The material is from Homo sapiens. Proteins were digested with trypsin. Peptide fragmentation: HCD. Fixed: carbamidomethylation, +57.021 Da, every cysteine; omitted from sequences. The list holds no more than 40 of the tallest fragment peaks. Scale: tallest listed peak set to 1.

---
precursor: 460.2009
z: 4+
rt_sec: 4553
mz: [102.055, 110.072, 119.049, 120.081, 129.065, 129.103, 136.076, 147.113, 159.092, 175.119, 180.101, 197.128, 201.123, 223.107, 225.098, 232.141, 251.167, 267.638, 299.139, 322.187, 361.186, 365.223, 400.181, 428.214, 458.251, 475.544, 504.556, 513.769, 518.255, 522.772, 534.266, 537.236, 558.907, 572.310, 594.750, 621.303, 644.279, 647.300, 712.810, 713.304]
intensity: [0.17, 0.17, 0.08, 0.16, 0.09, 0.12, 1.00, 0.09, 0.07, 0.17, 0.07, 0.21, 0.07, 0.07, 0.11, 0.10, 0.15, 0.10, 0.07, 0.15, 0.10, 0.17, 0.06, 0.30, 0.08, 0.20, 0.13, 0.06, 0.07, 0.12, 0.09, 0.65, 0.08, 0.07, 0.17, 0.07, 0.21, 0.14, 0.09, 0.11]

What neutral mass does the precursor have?
1836.774 Da, the result of (m/z minus 1.00728) times 4.

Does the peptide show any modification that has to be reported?
No modification to report.

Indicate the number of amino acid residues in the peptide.
14 residues.

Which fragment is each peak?
175.119 [y1 +R], 232.141 [y2 +G], 361.186 [y3 +E], 537.236 [y8(2+)], 594.750 [y9(2+) +D], 644.279 [y10(2+) +V], 712.810 [y11(2+) +H], 475.544 [y11(3+)], 504.556 [y12(3+) +S], 558.907 [y13(3+) +Y], 299.139 [a2], 225.098 [int(SH)], 534.266 [int(VDYR)], 102.055 [immonium E], 110.072 [immonium H], 136.076 [immonium Y]

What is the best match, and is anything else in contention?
{"YYSHVDYRDYDEGR": "high, 99%"}

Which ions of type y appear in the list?
y1, y2, y3, y8, y9, y10, y11, y12 and y13.

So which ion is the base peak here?
The identity of the m/z 136.076 peak is immonium Y: the immonium ion of tyrosine.